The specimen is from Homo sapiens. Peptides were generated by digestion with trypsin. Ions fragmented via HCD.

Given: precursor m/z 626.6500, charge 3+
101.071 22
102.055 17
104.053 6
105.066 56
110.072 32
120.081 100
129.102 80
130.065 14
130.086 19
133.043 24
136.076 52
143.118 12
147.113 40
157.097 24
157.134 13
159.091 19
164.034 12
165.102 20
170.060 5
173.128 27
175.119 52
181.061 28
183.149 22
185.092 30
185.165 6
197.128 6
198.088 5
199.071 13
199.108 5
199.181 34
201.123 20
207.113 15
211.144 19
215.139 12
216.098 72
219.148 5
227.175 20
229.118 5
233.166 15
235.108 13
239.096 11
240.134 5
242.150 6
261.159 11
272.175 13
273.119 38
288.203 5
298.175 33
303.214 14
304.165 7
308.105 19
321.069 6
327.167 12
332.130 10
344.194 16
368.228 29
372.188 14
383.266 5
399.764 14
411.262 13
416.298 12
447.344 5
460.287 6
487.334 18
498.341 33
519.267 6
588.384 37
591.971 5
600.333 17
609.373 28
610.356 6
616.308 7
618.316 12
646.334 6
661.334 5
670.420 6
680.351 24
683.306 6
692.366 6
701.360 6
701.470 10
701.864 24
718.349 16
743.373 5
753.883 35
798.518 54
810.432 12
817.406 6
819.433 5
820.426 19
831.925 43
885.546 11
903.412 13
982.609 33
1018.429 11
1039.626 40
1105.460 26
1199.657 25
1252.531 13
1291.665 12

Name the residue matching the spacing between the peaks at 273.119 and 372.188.
The gap comes to 99.069. The residue that fits is valine (V), residue mass 99.068.

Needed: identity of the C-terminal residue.
The residue is lysine (K).

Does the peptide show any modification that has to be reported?
Yes, it carries carbamidomethylation on C6 and carbamidomethylation on C7.

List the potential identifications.
SQGVFC[Carbamidomethyl]C[Carbamidomethyl]GPSPLTAIRK
Reliability: 0.99

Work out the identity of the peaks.
147.113 is y_1 +K, 303.214 is y_2 +R, 416.298 is y_3 +I, 487.334 is y_4 +A, 588.384 is y_5 +T, 701.470 is y_6 +L, 798.518 is y_7 +P, 399.764 is y_7²⁺, 885.546 is y_8 +S, 982.609 is y_9 +P, 1039.626 is y_10 +G, 1199.657 is y_11 +C[Carbamidomethyl], 600.333 is y_11²⁺, 680.351 is y_12²⁺ +C[Carbamidomethyl], 753.883 is y_13²⁺ +F, 831.925 is y_15²⁺ +GV, 216.098 is b_2 +SQ, 273.119 is b_3 +G, 372.188 is b_4 +V, 129.102 is y_1-H2O, 130.086 is y_1-NH3, 198.088 is b_2-H2O, 199.071 is b_2-NH3, 344.194 is a_4, 298.175 is SPL internal, 304.165 is GVF internal, 101.071 is imm. Q, 120.081 is imm. F, 133.043 is imm. C(cam)

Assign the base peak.
The ion imm. F accounts for m/z 120.081: the immonium ion of phenylalanine.